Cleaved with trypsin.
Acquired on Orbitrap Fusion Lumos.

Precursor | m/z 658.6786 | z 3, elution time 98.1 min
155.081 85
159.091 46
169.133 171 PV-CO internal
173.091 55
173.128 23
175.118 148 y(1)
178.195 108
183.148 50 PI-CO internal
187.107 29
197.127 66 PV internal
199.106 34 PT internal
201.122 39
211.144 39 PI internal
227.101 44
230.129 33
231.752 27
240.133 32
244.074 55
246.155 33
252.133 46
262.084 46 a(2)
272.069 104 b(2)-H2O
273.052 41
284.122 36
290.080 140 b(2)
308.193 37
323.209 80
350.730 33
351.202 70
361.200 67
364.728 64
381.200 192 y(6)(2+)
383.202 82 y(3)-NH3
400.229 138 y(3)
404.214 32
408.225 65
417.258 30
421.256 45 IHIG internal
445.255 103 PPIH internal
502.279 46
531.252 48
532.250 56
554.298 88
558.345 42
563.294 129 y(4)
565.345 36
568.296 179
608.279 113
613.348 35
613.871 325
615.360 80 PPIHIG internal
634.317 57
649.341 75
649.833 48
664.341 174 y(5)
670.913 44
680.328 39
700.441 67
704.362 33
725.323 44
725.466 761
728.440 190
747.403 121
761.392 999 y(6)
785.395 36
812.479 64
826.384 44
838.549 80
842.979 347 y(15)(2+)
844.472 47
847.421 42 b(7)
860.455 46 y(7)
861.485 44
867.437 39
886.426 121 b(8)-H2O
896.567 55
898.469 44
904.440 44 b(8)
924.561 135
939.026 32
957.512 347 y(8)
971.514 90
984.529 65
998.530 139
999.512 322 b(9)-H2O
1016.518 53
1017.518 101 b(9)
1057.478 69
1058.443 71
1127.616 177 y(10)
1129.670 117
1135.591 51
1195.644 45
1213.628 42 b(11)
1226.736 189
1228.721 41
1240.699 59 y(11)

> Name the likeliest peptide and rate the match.
  EC[+57.0215]PPIHIGLPVPTYPQR [99%]